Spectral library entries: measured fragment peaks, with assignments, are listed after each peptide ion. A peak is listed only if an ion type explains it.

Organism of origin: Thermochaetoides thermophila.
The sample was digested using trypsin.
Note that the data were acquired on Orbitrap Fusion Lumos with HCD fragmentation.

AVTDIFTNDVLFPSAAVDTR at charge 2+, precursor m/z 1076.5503
217.081, 11 "internal-TD"
272.160, 11 "b3"
276.167, 97 "y2"
330.166, 7 "internal-TDI"
369.178, 10 "b4-H2O"
387.187, 38 "b4"
391.193, 11 "y3"
472.276, 9 "a5"
500.271, 13 "b5"
561.300, 7 "y5"
647.339, 8 "b6"
816.421, 100 "y8"
963.487, 51 "y9"
964.492, 60 "y9+i"
1175.642, 18 "y11"
1176.649, 22 "y11+i"
1290.664, 9 "y12"
1404.715, 14 "y13"
1405.713, 17 "y13+i"
1488.744, 11 "y14-NH3"
1505.759, 15 "y14"
1652.823, 13 "y15"
Conf.: near certain

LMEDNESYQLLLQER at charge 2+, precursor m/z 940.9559
217.136, 65 "a2"
227.067, 4 "internal-ED-H2O"
230.076, 7 "internal-DN"
244.092, 10 "internal-NE"
245.076, 7 "internal-ED"
245.131, 28 "b2"
261.090, 10 "internal-ME"
304.161, 24 "y2"
313.114, 6 "internal-NES-H2O"
331.125, 4 "internal-NES"
341.108, 11 "internal-EDN-H2O"
359.120, 11 "internal-EDN"
374.174, 7 "b3"
376.117, 14 "internal-MED"
415.194, 8 "y3-NH3"
432.219, 52 "y3"
488.161, 7 "internal-EDNE"
489.203, 7 "b4"
490.158, 4 "internal-MEDN"
528.276, 5 "y4-NH3"
545.303, 84 "y4"
586.216, 9 "b5-NH3"
603.246, 4 "b5"
658.387, 57 "y5"
715.262, 6 "b6-NH3"
732.286, 9 "b6"
771.471, 49 "y6"
882.503, 8 "y7-NH3"
899.530, 55 "y7"
1062.593, 55 "y8"
1132.602, 5 "y9-NH3"
1149.625, 100 "y9"
1205.523, 4 "b10-H2O"
1260.661, 7 "y10-H2O"
1278.665, 32 "y10"
1375.685, 4 "y11-NH3"
1376.687, 4 "y11-NH3+i"
1392.708, 31 "y11"
1507.737, 36 "y12"
1618.758, 4 "y13-H2O"
1619.762, 12 "y13-NH3"
1636.775, 18 "y13"
1637.785, 25 "y13+i"
Conf.: near certain

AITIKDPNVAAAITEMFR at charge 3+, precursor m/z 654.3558
185.128, 25 "b2"
187.144, 6 "internal-IT-CO"
212.103, 3 "internal-PN"
214.119, 5 "internal-NV"
215.139, 6 "internal-IT"
231.098, 3 "internal-TE"
268.166, 6 "b3-H2O"
286.176, 13 "b3"
305.161, 5 "y2-NH3"
311.171, 4 "internal-PNV"
322.187, 7 "y2"
381.250, 5 "b4-H2O"
399.260, 4 "b4"
418.237, 4 "b8-H2O²⁺"
426.199, 3 "internal-DPNV"
427.242, 11 "b8²⁺"
436.202, 3 "y3-NH3"
453.228, 18 "y3"
455.225, 4 "internal-KDPN"
458.261, 8 "internal-TIKD"
467.771, 3 "b9-H2O²⁺"
476.777, 26 "b9²⁺"
503.290, 5 "b10-H2O²⁺"
503.785, 5 "b10-NH3²⁺"
512.295, 23 "b10²⁺"
538.809, 3 "b11-H2O²⁺"
547.814, 13 "b11²⁺"
582.270, 27 "y4"
583.332, 3 "b12²⁺"
642.382, 13 "b6"
683.318, 100 "y5"
739.431, 4 "b7"
781.902, 4 "y14²⁺"
796.401, 60 "y6"
853.477, 77 "b8"
867.439, 66 "y7"
888.968, 8 "y16²⁺"
938.475, 86 "y8"
952.545, 18 "b9"
1009.513, 44 "y9"
1023.581, 6 "b10"
1094.619, 5 "b11"
1108.579, 4 "y10"
1165.655, 8 "b12"
1319.676, 13 "y12"
1434.701, 4 "y13"
Conf.: near certain

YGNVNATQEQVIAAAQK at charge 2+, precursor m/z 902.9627
186.124, 16 "internal-NV-CO"
200.103, 9 "internal-AQ"
214.119, 16 "internal-NV"
221.092, 26 "b2"
230.114, 6 "internal-TQ"
257.161, 11 "y2-H2O"
258.109, 7 "internal-QE"
258.145, 19 "y2-NH3"
271.140, 12 "internal-GNV"
275.171, 16 "y2"
307.140, 5 "a3"
335.135, 100 "b3"
342.177, 5 "internal-AAAQ"
346.208, 38 "y3"
357.177, 5 "internal-EQV"
368.157, 6 "internal-QEQ-H2O"
386.168, 6 "internal-QEQ"
406.209, 37 "a4"
417.246, 45 "y4"
434.203, 17 "b4"
487.212, 6 "internal-TQEQ"
488.283, 76 "y5"
531.220, 20 "b5-NH3"
548.247, 7 "b5"
601.367, 48 "y6"
602.258, 15 "b6-NH3"
619.284, 14 "b6"
700.435, 19 "y7"
703.308, 8 "b7-NH3"
720.331, 5 "b7"
811.466, 5 "y8-NH3"
828.493, 18 "y8"
957.536, 30 "y9"
1068.570, 16 "y10-NH3"
1085.594, 29 "y10"
1186.641, 55 "y11"
1204.560, 6 "b11"
1240.663, 6 "y12-NH3"
1257.678, 31 "y12"
1354.699, 10 "y13-NH3"
1371.721, 53 "y13"
1470.790, 5 "y14"
1471.794, 5 "y14+i"
Conf.: near certain

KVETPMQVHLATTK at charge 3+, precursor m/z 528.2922
248.160, 18 "y2"
335.697, 22 "y6²⁺"
349.208, 12 "y3"
357.159, 15 "internal-PMQ"
420.245, 22 "y4"
440.251, 13 "b4-H2O"
458.262, 10 "b4"
522.620, 50 "precursor-NH3³⁺"
533.329, 31 "y5"
563.308, 100 "y10²⁺"
613.831, 38 "y11²⁺"
659.353, 14 "b12-H2O²⁺"
669.346, 21 "y12-H2O²⁺"
670.388, 47 "y6"
678.352, 14 "y12²⁺"
678.852, 14 "y12²⁺+i"
686.355, 15 "b6"
718.877, 10 "b13²⁺"
727.886, 18 "y13²⁺"
769.456, 31 "y7"
814.414, 15 "b7"
897.514, 29 "y8"
913.481, 15 "b8"
1028.556, 14 "y9"
1125.609, 44 "y10"
Conf.: near certain

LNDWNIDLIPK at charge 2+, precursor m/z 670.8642
226.154, 11 "y2-H2O"
228.134, 23 "b2"
244.165, 100 "y2"
343.161, 25 "b3"
416.155, 12 "internal-NDW"
456.244, 15 "internal-NIDL"
812.490, 16 "y7"
871.395, 12 "b7"
998.564, 13 "y8"
1113.587, 13 "y9"
Conf.: near certain